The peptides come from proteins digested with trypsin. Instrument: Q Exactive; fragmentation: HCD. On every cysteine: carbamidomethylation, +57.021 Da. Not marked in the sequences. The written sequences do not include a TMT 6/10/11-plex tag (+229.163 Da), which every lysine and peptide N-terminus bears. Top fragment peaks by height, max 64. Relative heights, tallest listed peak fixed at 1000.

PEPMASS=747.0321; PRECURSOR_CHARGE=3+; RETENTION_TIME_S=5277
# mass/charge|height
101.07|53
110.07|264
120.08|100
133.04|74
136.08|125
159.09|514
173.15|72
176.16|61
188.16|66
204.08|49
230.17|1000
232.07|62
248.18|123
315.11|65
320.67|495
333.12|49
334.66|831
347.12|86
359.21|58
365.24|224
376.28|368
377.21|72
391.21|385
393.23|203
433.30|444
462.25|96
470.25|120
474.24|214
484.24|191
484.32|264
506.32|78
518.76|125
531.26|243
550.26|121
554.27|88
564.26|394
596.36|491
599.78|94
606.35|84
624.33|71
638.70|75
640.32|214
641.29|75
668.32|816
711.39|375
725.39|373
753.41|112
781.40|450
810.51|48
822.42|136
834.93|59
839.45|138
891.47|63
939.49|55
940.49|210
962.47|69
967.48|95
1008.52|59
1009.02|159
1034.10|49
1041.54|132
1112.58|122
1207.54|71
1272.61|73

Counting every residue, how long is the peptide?
The peptide is 15 residues long.

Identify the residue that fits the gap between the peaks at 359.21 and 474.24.
The interval measures 115.03 and matches aspartate (D), residue mass 115.03.

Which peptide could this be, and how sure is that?
EDGHLWCATTQDYGK
Assignment confidence: 99%
Also possible: none

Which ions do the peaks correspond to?
230.17 = intact tag, 334.66 = b4++, 668.32 = b4+, 159.09 = Imm-W, 596.36 = y3+, 781.40 = b5+, 433.30 = y2+, 564.26 = b7++, 391.21 = b5++, 711.39 = y4+, 376.28 = y1+, 110.07 = Imm-H, 531.26 = b3+, 640.32 = a4+, 474.24 = b2+, 940.49 = y6+, 484.24 = b6++, 839.45 = y5+, 822.42 = y5-NH3+, 1041.54 = y7+, 136.08 = Imm-Y, 1112.58 = y8+, 753.41 = a5+, 967.48 = b6+, 599.78 = b8++, 347.12 = internal-WC, 641.29 = b9-H2O++, 133.04 = Imm-C(cam), 1272.61 = y9+, 315.11 = internal-CAT-H2O, 232.07 = internal-CA, 359.21 = b1+, 939.49 = a6+, 101.07 = Imm-Q, 333.12 = internal-CAT, 204.08 = internal-CA-CO

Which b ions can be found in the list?
b1, b2, b3, b4, b5, b6, b7 and b8.

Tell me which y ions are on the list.
y1, y2, y3, y4, y5, y6, y7, y8 and y9.

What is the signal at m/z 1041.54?
The peak at m/z 1041.54 belongs to y7+, i.e. the last 7 residues (TTQDYGK), charge 1+.

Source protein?
C-type mannose receptor 2 (Mrc2, Q64449), residues 206 to 220.